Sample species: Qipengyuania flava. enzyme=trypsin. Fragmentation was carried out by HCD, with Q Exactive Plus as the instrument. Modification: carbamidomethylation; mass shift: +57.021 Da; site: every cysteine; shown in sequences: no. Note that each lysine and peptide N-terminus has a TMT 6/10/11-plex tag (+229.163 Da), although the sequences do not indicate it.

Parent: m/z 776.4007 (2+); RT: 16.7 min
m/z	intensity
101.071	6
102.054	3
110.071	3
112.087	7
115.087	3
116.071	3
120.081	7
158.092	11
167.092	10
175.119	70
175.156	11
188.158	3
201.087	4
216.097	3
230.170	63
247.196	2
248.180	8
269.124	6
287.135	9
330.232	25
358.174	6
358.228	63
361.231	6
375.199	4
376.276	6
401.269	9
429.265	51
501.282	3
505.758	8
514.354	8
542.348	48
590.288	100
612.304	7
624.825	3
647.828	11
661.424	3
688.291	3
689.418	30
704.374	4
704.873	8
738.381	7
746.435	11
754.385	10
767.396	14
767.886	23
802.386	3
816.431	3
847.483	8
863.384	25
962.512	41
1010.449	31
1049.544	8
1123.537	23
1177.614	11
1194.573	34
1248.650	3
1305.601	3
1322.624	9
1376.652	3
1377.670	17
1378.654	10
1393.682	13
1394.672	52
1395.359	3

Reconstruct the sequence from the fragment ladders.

Precursor m/z 776.4007 at 2+ works out to 1550.787 Da neutral mass.

y fragments, read from the C-terminus, starting with one water and one proton (19.018):
y1 175.119: +156.101 = R
y3 375.199: +200.080 = a gap, perhaps A + E
y5 590.288: +215.089 = a gap, perhaps N + T, or Q + S
y? 863.384: +273.096 = a gap, perhaps C(+57.02) + L/I, or S + W
y? 1010.449: +147.065 = F
y? 1123.537: +113.088 = L/I
y? 1194.573: +71.036 = A
Taking the last y ion from MH+ leaves 357.22 = Q with the terminal +229.16

Take a proton (1.007) as the start and read the b series from the N-terminus:
b1 358.228: +357.221 = Q with the terminal +229.16
b2 429.265: +71.037 = A
b3 542.348: +113.083 = L/I
b4 689.418: +147.070 = F
b5 746.435: +57.017 = G
b6 847.483: +101.048 = T
b7 962.512: +115.029 = D
b8 1049.544: +87.032 = S
b10 1248.650: +199.106 = a gap, perhaps A + Q
Last b -> MH+ - H2O (whole peptide): 285.13 = a gap, perhaps E + R, or V + W

Joining the ladders at b 1049.544 and y 375.199: 128.06 = Q
Joining the ladders at b 1248.650 and y 375.199: 71.05 = A
Joining the ladders at b 1248.650 and y 175.119: 129.03 = E

Result: QALFGTDSQAER, 1550.789 Da (calculated). Note that the steps do not separate L from I.

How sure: very strong, 99%
Identified fragments:
immonium Q	101.071
immonium E	102.054
immonium R-NH3	112.087
immonium F	120.081
y1-NH3	158.092
y1	175.119
internal AE	201.087
internal SQ	216.097
intact tag	230.170
y2-NH3	287.135
a1	330.232
y3-NH3	358.174
b1	358.228
y3	375.199
a2	401.269
b2	429.265
a3	514.354
b3	542.348
y5	590.288
a4	661.424
y6-NH3	688.291
b4	689.418
b5	746.435
p-H2O++	767.396
p-NH3++	767.886
b6	847.483
y8	863.384
b7	962.512
y9	1010.449
b8	1049.544
y10	1123.537
y11	1194.573
b10	1248.650
b11	1377.670